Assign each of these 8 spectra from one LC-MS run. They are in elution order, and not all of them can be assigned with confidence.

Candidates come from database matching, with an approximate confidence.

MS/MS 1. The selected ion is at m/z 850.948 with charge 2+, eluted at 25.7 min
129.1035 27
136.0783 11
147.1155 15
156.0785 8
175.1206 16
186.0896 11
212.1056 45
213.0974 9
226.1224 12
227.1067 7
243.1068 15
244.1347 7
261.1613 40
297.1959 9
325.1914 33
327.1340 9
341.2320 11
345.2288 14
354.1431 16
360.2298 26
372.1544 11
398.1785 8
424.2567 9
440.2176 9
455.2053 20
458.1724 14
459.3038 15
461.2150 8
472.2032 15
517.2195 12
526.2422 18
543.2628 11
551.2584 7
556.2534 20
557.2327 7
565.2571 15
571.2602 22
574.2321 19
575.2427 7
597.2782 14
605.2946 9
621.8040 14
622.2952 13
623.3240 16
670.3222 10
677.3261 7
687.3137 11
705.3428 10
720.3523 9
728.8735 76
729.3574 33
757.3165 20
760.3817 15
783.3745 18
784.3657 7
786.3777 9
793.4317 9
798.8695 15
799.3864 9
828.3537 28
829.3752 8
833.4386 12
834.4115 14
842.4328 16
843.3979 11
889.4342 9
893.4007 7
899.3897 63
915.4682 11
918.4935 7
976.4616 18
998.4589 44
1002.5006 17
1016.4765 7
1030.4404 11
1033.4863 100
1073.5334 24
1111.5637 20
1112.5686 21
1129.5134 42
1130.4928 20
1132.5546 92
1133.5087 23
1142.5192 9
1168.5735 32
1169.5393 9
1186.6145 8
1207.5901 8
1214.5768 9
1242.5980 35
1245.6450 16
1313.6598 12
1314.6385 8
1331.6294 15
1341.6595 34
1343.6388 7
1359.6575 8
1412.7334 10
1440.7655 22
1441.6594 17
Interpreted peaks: {"y1 +K": 147.1155, "y2 +N": 261.1613, "y3 +V": 360.2298, "y4 +V": 459.3038, "y14^2": 793.4317, "b7": 783.3745, "b8^2 +C[Carbamidomethyl]": 472.2032, "b9 +S": 1030.4404, "b10 +V": 1129.5134, "b10^2": 565.2571, "b11 +I": 1242.5980, "b11^2": 621.8040, "b12 +V": 1341.6595, "y1-H2O": 129.1035, "y2-NH3": 244.1347, "b5-H2O": 551.2584, "b10-H2O^2": 556.2534, "parent-NH3^2": 842.4328}
Best match: DAERPVDC[Carbamidomethyl]SVIVVNK - confident, 99%
Bonds covered: 9 of 14
Protein's organism: Homo sapiens

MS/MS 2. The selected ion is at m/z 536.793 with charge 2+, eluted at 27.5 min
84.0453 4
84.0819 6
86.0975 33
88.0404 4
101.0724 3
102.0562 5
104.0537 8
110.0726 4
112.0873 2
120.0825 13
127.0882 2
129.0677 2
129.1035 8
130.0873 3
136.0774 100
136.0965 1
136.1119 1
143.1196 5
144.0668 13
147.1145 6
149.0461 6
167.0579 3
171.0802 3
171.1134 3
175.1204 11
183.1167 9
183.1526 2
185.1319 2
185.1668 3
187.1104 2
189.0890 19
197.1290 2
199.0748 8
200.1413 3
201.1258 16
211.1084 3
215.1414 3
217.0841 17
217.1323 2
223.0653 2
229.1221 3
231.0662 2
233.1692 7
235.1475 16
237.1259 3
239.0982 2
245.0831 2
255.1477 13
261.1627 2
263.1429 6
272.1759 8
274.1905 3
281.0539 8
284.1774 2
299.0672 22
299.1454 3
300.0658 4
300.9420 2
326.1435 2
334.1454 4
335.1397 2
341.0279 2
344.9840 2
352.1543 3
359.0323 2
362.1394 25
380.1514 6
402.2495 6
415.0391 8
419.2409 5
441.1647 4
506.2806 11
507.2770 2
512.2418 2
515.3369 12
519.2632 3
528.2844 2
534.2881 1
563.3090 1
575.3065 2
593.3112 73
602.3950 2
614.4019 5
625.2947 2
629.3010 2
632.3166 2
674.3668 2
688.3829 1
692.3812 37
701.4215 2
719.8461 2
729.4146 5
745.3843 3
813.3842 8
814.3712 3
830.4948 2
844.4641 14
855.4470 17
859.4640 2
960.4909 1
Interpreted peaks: {"y1 +R": 175.1204, "y2 +V": 274.1905, "y3 +Q": 402.2495, "y4 +I": 515.3369, "y5 +V": 614.4019, "y7 +DD": 844.4641, "b2 +EV": 229.1221, "b2-H2O": 211.1084, "b3-H2O": 326.1435, "b4-H2O": 441.1647, "a1": 102.0562, "a2": 201.1258, "parent-NH3^2": 528.2844, "imm. E-H2O": 84.0453, "imm. L/I": 86.0975, "imm. D": 88.0404, "imm. Q": 101.0724, "imm. R-NH3": 112.0873}
Best match: EVDDVIQVR - fairly confident, 95%
Bonds covered: 6 of 8
Protein's organism: Homo sapiens

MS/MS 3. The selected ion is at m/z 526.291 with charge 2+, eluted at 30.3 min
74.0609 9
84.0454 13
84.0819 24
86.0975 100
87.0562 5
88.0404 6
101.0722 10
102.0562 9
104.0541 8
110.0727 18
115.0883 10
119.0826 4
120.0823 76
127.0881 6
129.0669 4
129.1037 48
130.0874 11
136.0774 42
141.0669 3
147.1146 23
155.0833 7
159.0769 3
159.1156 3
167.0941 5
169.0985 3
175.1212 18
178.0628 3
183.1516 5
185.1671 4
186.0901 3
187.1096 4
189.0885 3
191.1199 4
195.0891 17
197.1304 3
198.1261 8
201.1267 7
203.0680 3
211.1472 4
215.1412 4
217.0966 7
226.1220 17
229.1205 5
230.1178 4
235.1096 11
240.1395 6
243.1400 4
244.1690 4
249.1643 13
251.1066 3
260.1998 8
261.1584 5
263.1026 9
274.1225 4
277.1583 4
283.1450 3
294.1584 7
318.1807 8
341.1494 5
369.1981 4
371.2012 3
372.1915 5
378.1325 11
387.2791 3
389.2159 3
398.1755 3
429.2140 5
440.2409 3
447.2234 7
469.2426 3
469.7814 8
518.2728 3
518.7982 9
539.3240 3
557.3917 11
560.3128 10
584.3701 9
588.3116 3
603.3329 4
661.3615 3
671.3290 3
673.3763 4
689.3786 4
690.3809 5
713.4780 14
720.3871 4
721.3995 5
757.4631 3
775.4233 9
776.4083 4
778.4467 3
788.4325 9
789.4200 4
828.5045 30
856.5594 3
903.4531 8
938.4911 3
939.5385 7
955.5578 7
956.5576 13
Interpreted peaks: {"y1 +K": 147.1146, "y2 +N": 261.1584, "y3 +Q": 389.2159, "y6 +SWI": 775.4233, "y7 +Y": 938.4911, "b2 +IY": 277.1583, "y1-H2O": 129.1037, "y1-NH3": 130.0874, "y3-NH3": 372.1915, "y4-NH3^2": 243.1400, "a2": 249.1643, "imm. Q-NH3": 84.0454, "imm. K-NH3": 84.0819, "imm. L/I": 86.0975, "imm. N": 87.0562, "imm. Q": 101.0722, "imm. Y": 136.0774}
Best match: IYSWIQNK - tentative, 60% / another sequence or form - tentative, 40%

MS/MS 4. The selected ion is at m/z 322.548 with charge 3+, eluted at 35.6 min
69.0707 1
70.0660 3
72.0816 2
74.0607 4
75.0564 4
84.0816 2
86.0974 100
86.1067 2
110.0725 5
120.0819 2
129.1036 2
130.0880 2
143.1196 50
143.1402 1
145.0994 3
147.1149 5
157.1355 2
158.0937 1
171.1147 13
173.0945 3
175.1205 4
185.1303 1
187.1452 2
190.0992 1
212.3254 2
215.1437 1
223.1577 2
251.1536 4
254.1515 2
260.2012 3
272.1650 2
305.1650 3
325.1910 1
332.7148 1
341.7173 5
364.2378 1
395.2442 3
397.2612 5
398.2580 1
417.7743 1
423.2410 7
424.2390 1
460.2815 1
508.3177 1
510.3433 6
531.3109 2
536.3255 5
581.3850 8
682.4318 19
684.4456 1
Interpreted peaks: {"y1 +K": 147.1149, "y1^2": 74.0607, "y2 +I": 260.2012, "y3 +H": 397.2612, "y4 +L": 510.3433, "y5 +A": 581.3850, "y6 +T": 682.4318, "y6^2": 341.7173, "y7^2 +I": 398.2580, "b2 +LG": 171.1147, "y1-H2O": 129.1036, "y1-NH3": 130.0880, "y6-H2O^2": 332.7148, "y8-H2O^2": 417.7743, "a2": 143.1196, "internal-TA-CO": 145.0994, "internal-AL-CO": 157.1355, "internal-TA": 173.0945, "internal-AL": 185.1303, "internal-LH-CO": 223.1577, "internal-LH": 251.1536, "internal-GIT-H2O": 254.1515, "internal-GIT": 272.1650, "internal-LHI": 364.2378, "internal-TALH": 423.2410, "imm. K-NH3": 84.0816, "imm. L/I": 86.0974, "imm. H": 110.0725}
Best match: LGITALHIK - confident, 99%
Bonds covered: 7 of 8
Protein's organism: Homo sapiens

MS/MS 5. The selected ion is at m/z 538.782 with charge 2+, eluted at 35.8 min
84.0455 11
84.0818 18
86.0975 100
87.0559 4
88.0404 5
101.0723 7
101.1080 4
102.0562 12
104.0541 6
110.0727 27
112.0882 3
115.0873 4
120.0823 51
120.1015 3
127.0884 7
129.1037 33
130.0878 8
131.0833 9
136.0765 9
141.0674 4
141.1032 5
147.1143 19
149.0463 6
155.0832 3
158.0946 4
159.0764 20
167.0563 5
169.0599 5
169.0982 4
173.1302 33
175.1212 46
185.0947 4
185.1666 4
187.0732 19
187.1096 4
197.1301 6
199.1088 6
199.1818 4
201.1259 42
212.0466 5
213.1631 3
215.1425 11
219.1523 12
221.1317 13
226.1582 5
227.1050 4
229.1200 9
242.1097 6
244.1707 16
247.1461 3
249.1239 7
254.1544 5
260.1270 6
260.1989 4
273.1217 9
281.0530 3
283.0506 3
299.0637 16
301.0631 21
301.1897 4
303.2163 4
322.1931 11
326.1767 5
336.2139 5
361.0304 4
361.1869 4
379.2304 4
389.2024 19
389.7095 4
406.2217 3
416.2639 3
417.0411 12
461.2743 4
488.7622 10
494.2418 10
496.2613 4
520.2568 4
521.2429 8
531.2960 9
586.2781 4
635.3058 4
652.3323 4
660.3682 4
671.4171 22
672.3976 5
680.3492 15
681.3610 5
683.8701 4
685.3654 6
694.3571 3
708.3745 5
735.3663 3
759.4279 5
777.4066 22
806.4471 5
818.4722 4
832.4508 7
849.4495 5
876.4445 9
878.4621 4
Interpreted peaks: {"y1 +K": 147.1143, "y3 +WY": 496.2613, "y5 +PS": 680.3492, "y6 +P": 777.4066, "y6^2": 389.2024, "b2 +EG": 187.0732, "y1-H2O": 129.1037, "y1-NH3": 130.0878, "b2-H2O": 169.0599, "a1": 102.0562, "a2": 159.0764, "imm. E-H2O": 84.0455, "imm. K-NH3": 84.0818, "imm. L/I": 86.0975, "imm. K": 101.1080, "imm. Y": 136.0765}
Best match: EGLPPSWYK - tentative, 60% / another sequence or form - tentative, 40%

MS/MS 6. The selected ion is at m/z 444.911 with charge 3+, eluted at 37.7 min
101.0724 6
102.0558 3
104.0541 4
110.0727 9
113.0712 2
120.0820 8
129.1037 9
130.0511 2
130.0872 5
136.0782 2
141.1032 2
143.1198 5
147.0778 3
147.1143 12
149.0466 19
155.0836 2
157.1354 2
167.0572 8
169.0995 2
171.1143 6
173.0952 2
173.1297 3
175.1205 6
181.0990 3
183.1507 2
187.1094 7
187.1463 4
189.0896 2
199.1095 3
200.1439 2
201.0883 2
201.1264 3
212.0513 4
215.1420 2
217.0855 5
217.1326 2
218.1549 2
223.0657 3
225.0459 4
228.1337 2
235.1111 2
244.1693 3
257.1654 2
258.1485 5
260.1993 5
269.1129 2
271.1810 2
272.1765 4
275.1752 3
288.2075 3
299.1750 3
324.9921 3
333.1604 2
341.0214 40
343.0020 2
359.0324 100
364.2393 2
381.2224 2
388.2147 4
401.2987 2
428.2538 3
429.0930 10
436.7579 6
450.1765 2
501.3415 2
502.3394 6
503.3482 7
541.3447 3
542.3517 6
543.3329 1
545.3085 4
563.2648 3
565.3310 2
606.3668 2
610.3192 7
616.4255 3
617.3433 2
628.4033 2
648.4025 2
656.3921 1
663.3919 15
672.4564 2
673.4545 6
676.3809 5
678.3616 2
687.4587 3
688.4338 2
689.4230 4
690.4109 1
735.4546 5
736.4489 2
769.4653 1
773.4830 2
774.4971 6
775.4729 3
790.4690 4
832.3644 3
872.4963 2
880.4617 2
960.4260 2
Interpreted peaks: {"y1 +K": 147.1143, "y2 +I": 260.1993, "y4 +IQ": 501.3415, "y5 +F": 648.4025, "y6 +S": 735.4546, "y7 +H": 872.4963, "y7^2": 436.7579, "y10^2 +SEM": 610.3192, "b2 +IS": 201.1264, "b7": 832.3644, "y1-H2O": 129.1037, "y1-NH3": 130.0872, "a2": 173.1297, "imm. Q": 101.0724, "imm. E": 102.0558, "imm. M": 104.0541, "imm. H": 110.0727, "imm. F": 120.0820}
Best match: ISEMHSFIQIK - fairly confident, 90%
Bonds covered: 8 of 10
Protein's organism: Homo sapiens

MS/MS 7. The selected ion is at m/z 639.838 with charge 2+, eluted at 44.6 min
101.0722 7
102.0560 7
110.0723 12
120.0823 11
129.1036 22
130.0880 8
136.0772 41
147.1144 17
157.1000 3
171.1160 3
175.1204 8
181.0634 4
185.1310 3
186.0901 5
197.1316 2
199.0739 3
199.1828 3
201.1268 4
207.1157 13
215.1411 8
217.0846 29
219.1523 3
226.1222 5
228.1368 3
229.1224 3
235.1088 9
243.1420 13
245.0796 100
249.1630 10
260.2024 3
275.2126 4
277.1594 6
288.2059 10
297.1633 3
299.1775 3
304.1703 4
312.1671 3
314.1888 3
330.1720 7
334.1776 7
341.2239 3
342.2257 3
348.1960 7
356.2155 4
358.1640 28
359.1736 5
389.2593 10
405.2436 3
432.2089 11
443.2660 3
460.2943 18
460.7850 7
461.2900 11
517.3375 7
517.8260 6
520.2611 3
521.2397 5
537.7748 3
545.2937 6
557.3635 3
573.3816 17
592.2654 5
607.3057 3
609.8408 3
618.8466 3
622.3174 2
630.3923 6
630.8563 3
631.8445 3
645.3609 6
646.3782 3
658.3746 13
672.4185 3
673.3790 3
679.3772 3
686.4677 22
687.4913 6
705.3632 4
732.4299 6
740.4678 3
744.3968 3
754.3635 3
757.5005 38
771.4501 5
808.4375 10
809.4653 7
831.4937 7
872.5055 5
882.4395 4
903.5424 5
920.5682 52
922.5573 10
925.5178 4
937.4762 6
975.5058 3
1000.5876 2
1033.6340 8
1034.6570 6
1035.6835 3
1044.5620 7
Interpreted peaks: {"y1 +R": 175.1204, "y3 +PC[Carbamidomethyl]": 432.2089, "y4 +I": 545.2937, "y5 +I": 658.3746, "y6 +I": 771.4501, "y7 +T": 872.5055, "y9 +GD": 1044.5620, "b2 +AY": 235.1088, "a2": 207.1157, "imm. Y": 136.0772}
Best match: AYGDTIIIPC[Carbamidomethyl]R - fairly confident, 85% / another sequence or form - doubtful, 15%
Bonds covered: 7 of 10
Protein's organism: Homo sapiens

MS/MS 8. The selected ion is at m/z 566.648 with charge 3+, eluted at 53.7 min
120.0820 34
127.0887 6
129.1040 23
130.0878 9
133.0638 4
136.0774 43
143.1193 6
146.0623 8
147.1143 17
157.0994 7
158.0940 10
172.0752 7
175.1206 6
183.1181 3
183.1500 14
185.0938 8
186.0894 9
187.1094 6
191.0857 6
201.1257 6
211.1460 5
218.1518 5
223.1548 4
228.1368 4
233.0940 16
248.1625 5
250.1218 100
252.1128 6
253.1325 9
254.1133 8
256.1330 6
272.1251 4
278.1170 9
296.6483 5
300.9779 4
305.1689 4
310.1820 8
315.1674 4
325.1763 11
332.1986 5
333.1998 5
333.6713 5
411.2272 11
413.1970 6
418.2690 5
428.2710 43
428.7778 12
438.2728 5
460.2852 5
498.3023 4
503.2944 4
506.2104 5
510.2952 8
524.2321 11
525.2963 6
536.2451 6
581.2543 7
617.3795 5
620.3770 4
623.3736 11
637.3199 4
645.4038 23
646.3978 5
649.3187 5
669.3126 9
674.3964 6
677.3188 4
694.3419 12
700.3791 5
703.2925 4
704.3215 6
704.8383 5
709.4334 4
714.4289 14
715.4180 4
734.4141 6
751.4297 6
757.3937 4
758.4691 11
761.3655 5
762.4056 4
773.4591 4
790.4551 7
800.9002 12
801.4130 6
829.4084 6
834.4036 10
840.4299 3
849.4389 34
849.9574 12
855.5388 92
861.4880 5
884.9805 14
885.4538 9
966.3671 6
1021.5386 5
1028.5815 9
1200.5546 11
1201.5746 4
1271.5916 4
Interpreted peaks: {"y1 +K": 147.1143, "y2 +Y": 310.1820, "y3 +T": 411.2272, "y4 +V": 510.2952, "y5 +L": 623.3736, "y6 +Q": 751.4297, "y11^2": 700.3791, "b2 +NA": 186.0894, "b7": 834.4036, "y1-H2O": 129.1040, "y1-NH3": 130.0878, "y6-NH3": 734.4141, "a2": 158.0940, "imm. Y": 136.0774}
Best match: NAIKDYELQLVTYK - fairly confident, 90%
Bonds covered: 9 of 13
Protein's organism: Homo sapiens

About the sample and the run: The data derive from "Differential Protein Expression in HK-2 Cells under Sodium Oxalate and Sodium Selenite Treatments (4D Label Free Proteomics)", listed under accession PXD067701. The sample was taken from Homo sapiens. The sample: strain: HK-2; material: cells. Protease: trypsin. Fragmentation: HCD; instrument: Q Exactive.